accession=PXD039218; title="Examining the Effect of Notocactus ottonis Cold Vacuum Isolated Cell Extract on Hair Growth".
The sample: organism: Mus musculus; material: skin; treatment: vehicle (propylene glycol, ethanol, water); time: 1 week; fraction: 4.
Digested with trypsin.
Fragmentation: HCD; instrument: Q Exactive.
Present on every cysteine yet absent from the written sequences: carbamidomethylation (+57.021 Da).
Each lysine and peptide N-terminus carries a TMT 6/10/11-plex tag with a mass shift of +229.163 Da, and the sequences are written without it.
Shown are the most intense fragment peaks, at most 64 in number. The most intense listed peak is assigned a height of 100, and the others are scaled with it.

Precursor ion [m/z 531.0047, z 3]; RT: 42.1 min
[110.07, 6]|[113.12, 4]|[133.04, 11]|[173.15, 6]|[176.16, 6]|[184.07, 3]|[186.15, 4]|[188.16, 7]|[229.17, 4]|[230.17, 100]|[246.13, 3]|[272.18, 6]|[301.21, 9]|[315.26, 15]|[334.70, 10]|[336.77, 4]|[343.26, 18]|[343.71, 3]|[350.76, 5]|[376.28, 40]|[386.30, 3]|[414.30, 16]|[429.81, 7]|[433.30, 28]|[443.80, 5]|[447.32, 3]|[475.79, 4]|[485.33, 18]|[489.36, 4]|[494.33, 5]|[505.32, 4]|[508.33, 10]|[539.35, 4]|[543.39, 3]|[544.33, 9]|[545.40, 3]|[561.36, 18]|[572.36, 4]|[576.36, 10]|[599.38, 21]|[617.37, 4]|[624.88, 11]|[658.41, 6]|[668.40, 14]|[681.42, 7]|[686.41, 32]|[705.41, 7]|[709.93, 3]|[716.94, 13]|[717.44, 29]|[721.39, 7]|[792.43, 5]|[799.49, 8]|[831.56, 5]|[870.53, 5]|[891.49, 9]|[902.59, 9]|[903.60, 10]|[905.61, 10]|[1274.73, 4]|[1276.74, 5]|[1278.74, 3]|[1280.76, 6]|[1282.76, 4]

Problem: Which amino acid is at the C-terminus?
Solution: The residue is lysine (K).

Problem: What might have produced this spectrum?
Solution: LKWEAEK
Match confidence: confident
Alternative assignments: none found

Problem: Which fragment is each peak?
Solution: tag ion = 230.17; y1+ = 376.28; b1+ = 343.26; a1+ = 315.26; y6++ = 624.88; y3+ = 576.36; b4++ = 508.33; y5+ = 891.49; y4+ = 705.41; b2++ = 350.76; b3++ = 443.80; y2+ = 505.32